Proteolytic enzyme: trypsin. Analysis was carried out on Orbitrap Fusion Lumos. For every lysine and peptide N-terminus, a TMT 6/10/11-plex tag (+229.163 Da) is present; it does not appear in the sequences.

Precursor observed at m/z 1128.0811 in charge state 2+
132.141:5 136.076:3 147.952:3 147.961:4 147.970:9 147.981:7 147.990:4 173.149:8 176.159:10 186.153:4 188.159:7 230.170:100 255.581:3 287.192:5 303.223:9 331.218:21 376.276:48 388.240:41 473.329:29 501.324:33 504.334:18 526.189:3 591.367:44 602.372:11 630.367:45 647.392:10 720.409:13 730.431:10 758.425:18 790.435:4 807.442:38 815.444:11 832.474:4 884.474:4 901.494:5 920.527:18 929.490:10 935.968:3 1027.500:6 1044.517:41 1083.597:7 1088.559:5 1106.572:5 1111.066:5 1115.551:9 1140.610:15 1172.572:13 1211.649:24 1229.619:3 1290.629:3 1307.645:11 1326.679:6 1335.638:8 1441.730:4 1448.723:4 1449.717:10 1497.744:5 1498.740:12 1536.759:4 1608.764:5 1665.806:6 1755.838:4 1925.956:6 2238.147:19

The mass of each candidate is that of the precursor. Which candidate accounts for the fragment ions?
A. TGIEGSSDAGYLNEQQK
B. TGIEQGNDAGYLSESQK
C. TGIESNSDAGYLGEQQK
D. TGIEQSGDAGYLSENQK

B, sequence TGIEQGNDAGYLSESQK. b and y ion matches: 6 for A, 23 for B, 6 for C and 9 for D.

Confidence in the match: near certain, 99%
Matched peaks: 376.28 -> y1 | 504.33 -> y2 | 591.37 -> y3 | 720.41 -> y4 | 807.44 -> y5 | 920.53 -> y6 | 1083.60 -> y7 | 1140.61 -> y8 | 1211.65 -> y9 | 1326.68 -> y10 | 1497.74 -> y12 | 331.22 -> b1 | 388.24 -> b2 | 501.32 -> b3 | 630.37 -> b4 | 758.43 -> b5 | 815.44 -> b6 | 929.49 -> b7 | 1044.52 -> b8 | 1115.55 -> b9 | 1172.57 -> b10 | 1335.64 -> b11 | 1448.72 -> b12 | 1608.76 -> y13-NH3 | 303.22 -> a1 | 473.33 -> a3 | 602.37 -> a4 | 730.43 -> a5 | 901.49 -> a7 | 1307.65 -> a11 | 136.08 -> immonium Y | 230.17 -> whole tag